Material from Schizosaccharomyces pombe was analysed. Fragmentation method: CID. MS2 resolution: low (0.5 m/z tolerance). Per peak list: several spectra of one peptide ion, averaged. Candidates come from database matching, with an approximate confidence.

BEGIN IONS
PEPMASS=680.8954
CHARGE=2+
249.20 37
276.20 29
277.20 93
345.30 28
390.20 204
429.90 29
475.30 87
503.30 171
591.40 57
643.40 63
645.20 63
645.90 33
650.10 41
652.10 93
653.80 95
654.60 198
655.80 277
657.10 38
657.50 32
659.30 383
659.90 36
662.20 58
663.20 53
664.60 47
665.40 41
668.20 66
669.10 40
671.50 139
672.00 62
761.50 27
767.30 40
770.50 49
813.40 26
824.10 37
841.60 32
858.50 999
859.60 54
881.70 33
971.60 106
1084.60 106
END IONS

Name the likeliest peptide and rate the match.
#1 LYIIPGISLDTR [secure, 99%]

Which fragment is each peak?
858.50 -> y8, 390.20 -> b3, 503.30 -> b4, 1084.60 -> y10, 971.60 -> y9, 277.20 -> b2, 475.30 -> a4, 672.00 -> precursor-18(2+), 591.40 -> y5, 859.60 -> y8 iso1, 770.50 -> b7, 249.20 -> a2, 657.50 -> b6, 276.20 -> y2, 429.90 -> y8(2+), 761.50 -> y7

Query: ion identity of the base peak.
m/z 858.50 is y8: the last 8 residues (PGISLDTR), charge 1+.

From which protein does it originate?
mRNA decapping complex subunit 2 (dcp2, O13828), residues 173 to 184.

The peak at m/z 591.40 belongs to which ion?
Identity of m/z 591.40: y5 - the last 5 residues (SLDTR), charge 1+.